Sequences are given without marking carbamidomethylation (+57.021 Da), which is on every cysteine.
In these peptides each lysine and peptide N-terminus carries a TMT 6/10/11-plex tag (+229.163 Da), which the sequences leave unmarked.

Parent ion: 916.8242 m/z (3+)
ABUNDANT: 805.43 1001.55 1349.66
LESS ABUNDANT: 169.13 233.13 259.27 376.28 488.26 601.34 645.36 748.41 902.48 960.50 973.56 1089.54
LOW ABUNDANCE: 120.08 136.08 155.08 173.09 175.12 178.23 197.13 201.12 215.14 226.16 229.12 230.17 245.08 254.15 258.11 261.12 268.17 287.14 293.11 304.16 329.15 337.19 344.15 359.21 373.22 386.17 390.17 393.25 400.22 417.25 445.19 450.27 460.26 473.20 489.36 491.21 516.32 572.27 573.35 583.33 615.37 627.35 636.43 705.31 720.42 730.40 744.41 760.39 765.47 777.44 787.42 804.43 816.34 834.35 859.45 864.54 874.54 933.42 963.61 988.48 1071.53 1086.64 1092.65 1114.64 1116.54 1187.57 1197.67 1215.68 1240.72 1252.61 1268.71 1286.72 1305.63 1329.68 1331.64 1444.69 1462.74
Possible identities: {"EEIFGPVLTAIPYETVDEVIER": 0.99}
Chemical formula: C123[13C]4H199N26[15N]O40; Calculated mass: 2747.4472 Da; Error: +1.3 ppm; Intensity explained: 82%; Bond coverage: 21 of 21; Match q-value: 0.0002; Neutral mass: 2747.451 Da; Order not fixed by the main ion series: none
Matched peaks: 175.12 (y1), 304.16 (y2), 417.25 (y3), 516.32 (y4), 645.36 (y5), 760.39 (y6), 859.45 (y7), 960.50 (y8), 1089.54 (y9), 1252.61 (y10), 1349.66 (y11), 1462.74 (y12), 359.21 (b1), 488.26 (b2), 601.34 (b3), 748.41 (b4), 805.43 (b5), 902.48 (b6), 1001.55 (b7), 1114.64 (b8), 1215.68 (b9), 1286.72 (b10), 287.14 (y2-17), 400.22 (y3-17), 627.35 (y5-18), 1071.53 (y9-18), 1331.64 (y11-18), 583.33 (b3-18), 730.40 (b4-18), 787.42 (b5-18), 1197.67 (b9-18), 1268.71 (b10-18), 460.26 (a2), 573.35 (a3), 720.42 (a4), 777.44 (a5), 973.56 (a7), 1086.64 (a8), 155.08 (int GP), 169.13 (int PV-28), 173.09 (int TA), 197.13 (int PV), 201.12 (int TV), 215.14 (int LT), 229.12 (int EV), 233.13 (int PY-28), 245.08 (int DE), 254.15 (int GPV), 261.12 (int PY), 293.11 (int YE), 344.15 (int VDE), 390.17 (int PYE), 445.19 (int ETVD), 491.21 (int PYET), 705.31 (int PYETVD), 120.08 (Imm-F), 136.08 (Imm-Y), 230.17 (whole tag)

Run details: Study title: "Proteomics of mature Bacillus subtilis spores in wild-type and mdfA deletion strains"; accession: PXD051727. Organism(s): Bacillus subtilis PY79. Recorded for this sample: strain: PY79; material: mature spores; extract: high pH reversed-phase peptide fraction; fraction: 2. The enzyme used for digestion was trypsin. Tandem mass spectra were obtained on Orbitrap Fusion.